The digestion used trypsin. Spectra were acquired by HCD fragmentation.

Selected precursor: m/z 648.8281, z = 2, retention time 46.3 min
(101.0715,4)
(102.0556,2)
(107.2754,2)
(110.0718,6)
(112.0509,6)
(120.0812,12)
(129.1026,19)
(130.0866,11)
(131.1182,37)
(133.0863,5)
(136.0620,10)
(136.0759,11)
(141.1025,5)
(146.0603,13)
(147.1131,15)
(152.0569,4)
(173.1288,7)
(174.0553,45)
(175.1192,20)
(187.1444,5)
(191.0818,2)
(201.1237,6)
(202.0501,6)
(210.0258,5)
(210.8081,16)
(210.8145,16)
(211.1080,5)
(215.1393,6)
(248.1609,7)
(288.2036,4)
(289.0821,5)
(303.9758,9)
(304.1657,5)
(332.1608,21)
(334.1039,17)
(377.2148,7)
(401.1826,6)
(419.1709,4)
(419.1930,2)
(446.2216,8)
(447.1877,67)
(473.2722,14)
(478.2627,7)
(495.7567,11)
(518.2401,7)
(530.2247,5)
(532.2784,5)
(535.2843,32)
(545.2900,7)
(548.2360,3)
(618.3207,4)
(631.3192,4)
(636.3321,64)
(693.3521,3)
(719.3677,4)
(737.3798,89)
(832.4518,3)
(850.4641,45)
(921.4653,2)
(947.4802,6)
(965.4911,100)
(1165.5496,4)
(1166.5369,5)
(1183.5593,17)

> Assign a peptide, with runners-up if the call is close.
LW[Dioxidation]DLTTGTTTR
P(correct): 90%
Lower-ranked matches: -

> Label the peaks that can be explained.
| m/z | ion |
|---|---|
| 175.1192 | y1 +R |
| 377.2148 | y3 +TT |
| 478.2627 | y4 +T |
| 535.2843 | y5 +G |
| 636.3321 | y6 +T |
| 737.3798 | y7 +T |
| 850.4641 | y8 +L |
| 965.4911 | y9 +D |
| 1183.5593 | y10 +W[Dioxidation] |
| 332.1608 | b2 +LW[Dioxidation] |
| 447.1877 | b3 +D |
| 618.3207 | y6-H2O |
| 719.3677 | y7-H2O |
| 832.4518 | y8-H2O |
| 947.4802 | y9-H2O |
| 1165.5496 | y10-H2O |
| 1166.5369 | y10-NH3 |
| 304.1657 | a2 |
| 419.1930 | a3 |
| 187.1444 | internal LT-CO |
| 215.1393 | internal LT |
| 334.1039 | internal W[Dioxidation]D |
| 548.2360 | internal W[Dioxidation]DLT |

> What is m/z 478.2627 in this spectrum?
m/z 478.2627 corresponds to y4, i.e. the last 4 residues (TTTR), charge 1+.

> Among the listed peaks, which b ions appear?
b2 and b3.

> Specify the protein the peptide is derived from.
Small ribosomal subunit protein RACK1 (Rack1, P68040), residues 89 to 99.